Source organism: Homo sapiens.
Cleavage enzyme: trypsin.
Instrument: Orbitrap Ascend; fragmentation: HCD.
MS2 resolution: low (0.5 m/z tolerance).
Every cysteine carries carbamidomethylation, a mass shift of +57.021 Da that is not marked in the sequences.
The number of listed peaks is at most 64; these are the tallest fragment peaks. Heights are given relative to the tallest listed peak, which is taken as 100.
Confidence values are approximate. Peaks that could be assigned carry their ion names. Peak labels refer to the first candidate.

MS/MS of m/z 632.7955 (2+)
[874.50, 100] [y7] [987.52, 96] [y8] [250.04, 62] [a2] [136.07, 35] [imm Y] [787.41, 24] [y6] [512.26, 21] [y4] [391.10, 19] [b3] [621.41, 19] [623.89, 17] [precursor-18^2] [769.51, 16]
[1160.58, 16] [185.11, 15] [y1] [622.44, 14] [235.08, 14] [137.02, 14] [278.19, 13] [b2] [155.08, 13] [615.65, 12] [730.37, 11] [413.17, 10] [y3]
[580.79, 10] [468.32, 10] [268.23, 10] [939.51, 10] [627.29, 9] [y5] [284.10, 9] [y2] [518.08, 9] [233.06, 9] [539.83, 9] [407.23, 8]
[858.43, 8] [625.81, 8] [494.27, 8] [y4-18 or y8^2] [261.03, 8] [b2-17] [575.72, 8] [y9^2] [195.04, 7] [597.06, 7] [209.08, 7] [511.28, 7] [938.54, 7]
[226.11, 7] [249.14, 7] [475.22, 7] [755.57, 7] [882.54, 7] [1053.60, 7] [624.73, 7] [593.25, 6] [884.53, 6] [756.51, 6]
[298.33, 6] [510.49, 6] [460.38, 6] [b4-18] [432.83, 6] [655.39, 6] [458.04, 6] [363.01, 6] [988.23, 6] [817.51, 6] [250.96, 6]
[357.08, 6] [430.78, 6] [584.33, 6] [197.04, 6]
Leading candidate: NYLSCDVEVR(+10.01) - 99%
Modifications: a heavy SILAC label on R10; Calculated monoisotopic mass: 1263.5793 Da; Explained intensity: 54%; Bonds covered: 9 of 9; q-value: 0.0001; Source protein: Glycerol-3-phosphate dehydrogenase, mitochondrial (GPD2, P43304); Protein positions: 381-390; Species: Homo sapiens; Precursor neutral mass: 1263.576 Da; Stretches of unproven order: none